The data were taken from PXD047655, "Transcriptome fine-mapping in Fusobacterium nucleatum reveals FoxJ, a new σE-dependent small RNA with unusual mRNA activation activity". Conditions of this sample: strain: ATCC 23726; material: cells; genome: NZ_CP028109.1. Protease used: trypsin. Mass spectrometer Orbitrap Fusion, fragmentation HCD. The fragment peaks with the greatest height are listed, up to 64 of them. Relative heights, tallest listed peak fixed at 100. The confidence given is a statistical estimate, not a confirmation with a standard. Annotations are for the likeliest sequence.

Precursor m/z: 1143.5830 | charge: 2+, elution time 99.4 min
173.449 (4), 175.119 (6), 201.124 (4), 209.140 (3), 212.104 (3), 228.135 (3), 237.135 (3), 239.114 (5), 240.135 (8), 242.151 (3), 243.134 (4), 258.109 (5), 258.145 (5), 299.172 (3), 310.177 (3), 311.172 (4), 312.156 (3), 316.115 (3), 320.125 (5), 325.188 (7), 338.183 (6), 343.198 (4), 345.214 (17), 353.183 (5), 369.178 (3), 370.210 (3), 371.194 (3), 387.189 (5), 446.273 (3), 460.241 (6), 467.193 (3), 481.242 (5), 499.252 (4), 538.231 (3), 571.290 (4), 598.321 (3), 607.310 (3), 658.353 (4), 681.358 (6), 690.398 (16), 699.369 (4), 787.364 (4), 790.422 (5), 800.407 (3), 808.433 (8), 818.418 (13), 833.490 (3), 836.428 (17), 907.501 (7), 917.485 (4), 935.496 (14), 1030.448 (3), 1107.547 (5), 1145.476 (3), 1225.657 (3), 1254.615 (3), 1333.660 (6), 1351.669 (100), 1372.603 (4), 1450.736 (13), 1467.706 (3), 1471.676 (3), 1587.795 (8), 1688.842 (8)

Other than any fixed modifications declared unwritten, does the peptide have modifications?
Nope.

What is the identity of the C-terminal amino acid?
Arginine (R)

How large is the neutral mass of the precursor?
Take the m/z, subtract 1.00728, multiply what remains by 2, and you get 2285.151 Da.

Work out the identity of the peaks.
175.12: y1 | 446.27: y4 | 690.40: y6 | 1107.55: y11 | 1254.62: y12 | 1351.67: y13 | 1450.74: y14 | 1587.80: y15 | 1688.84: y16 | 258.11: b3 | 371.19: b4 | 499.25: b5 | 598.32: b6 | 699.37: b7 | 836.43: b8 | 935.50: b9 | 1333.66: y13-H2O | 353.18: b4-H2O | 481.24: b5-H2O | 681.36: b7-H2O | 818.42: b8-H2O | 917.49: b9-H2O | 343.20: a4 | 808.43: a8 | 907.50: a9 | 201.12: int. VT | 209.14: int. HV-CO | 228.14: int. QV | 237.14: int. HV | 239.11: int. TH | 242.15: int. IQ | 299.17: int. GIQ | 338.18: int. VTH | 370.21: int. AGIQ

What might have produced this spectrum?
* EAGIQVTHVPFGGSTDMISALR | 99%

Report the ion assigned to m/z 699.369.
You are looking at b7 at m/z 699.369, which corresponds to the first 7 residues (EAGIQVT), charge 1+.

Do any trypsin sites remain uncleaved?
Missed sites: 0.

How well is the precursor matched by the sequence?
The deviation from the calculated m/z of 1143.5810 is +1.8 ppm.

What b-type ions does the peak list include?
b3, b4, b5, b6, b7, b8 and b9.